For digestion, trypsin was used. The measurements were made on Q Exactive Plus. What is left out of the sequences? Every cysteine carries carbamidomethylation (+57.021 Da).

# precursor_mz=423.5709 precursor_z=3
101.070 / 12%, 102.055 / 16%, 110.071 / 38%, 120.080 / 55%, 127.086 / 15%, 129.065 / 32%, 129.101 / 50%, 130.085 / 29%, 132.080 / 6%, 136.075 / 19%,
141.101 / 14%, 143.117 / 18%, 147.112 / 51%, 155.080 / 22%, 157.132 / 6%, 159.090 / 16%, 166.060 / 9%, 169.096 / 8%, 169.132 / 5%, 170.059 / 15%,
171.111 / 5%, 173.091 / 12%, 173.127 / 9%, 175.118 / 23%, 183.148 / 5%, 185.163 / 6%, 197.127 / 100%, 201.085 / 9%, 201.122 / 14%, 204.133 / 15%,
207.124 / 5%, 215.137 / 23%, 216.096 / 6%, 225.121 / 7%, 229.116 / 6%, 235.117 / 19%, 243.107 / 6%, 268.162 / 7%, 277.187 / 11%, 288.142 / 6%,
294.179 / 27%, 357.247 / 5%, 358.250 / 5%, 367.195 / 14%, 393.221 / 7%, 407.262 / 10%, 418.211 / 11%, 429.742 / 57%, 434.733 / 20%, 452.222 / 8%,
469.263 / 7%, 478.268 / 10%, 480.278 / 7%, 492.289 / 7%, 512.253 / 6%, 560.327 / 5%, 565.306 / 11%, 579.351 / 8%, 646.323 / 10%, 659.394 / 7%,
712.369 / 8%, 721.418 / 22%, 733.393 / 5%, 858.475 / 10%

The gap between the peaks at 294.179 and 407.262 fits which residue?
Gap 113.083: leucine or isoleucine (L/I), residue mass 113.084.

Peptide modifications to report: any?
No.

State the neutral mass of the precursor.
It comes to 1267.691 Da, via (m/z − 1.00728) × 3.

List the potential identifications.
EIAPHGGTVLFK (confidence 0.99)

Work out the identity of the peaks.
429.742 is y8^2 | 120.080 is Imm-F | 147.112 is y1 | 129.101 is y1-H2O | 110.071 is Imm-H | 130.085 is y1-NH3 | 294.179 is y2 | 215.137 is a2 | 721.418 is y7 | 102.055 is a1 | 204.133 is y3^2 | 858.475 is y8 | 478.268 is y9^2 | 407.262 is y3 | 225.121 is b2-H2O | 469.263 is y9-H2O^2 | 216.096 is int(GGT)

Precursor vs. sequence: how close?
Taking 423.5714 as the calculated m/z, the error equals -1.3 ppm.

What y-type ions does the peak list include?
y1, y2, y3, y7, y8 and y9.

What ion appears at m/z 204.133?
Peak m/z 204.133 -> y3^2: the last 3 residues (LFK), charge 2+.